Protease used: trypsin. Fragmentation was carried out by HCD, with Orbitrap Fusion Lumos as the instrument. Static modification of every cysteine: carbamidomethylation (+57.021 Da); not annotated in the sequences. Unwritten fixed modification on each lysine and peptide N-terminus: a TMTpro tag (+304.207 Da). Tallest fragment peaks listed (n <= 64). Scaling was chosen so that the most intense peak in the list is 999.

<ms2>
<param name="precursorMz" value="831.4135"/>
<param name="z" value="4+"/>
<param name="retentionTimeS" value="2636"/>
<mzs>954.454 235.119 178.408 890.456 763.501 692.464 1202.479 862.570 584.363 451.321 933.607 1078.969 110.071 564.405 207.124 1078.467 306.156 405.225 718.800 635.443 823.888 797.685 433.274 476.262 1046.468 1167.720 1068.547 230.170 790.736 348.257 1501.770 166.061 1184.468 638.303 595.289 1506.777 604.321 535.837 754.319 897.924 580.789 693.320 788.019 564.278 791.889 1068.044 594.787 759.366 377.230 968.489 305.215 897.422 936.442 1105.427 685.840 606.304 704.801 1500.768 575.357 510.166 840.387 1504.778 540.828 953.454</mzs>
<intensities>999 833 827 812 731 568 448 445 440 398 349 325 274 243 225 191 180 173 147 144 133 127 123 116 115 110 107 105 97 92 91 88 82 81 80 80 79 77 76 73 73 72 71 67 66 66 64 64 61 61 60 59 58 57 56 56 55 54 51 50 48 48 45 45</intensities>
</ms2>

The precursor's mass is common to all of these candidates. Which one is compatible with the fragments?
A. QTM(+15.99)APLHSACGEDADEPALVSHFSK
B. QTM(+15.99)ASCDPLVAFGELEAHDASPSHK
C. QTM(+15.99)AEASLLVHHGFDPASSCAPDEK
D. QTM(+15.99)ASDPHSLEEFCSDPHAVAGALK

D
Tally of matched b and y ions: 2 for A, 2 for B, 2 for C and 19 for D.

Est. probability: 99%
Peak assignments: 110.071 (H immonium), 207.124 (int. PH-CO), 235.119 (int. PH), 305.215 (tag ion), 306.156 (int. PHA), 405.225 (int. PHAV), 433.274 (b1), 451.321 (y1), 476.262 (int. PHAVA), 510.166 (int. FCSD), 535.837 (y8++), 564.278 (int. PHSLE), 564.405 (y2), 584.363 (y9++), 594.787 (b8++), 595.289 (b8++ 13C), 635.443 (y3), 638.303 (b9++), 685.840 (b10-H2O++), 692.464 (y4), 693.320 (int. PHSLEE), 759.366 (b11++), 763.501 (y5), 823.888 (b12++), 862.570 (y6), 890.456 (b6-CH4SO), 897.422 (b13++), 897.924 (b13++ 13C), 933.607 (y7), 936.442 (b6-H2O), 954.454 (b6), 1068.044 (y17++), 1068.547 (y17++ 13C), 1078.467 (b16++), 1078.969 (b16++ 13C), 1167.720 (y9)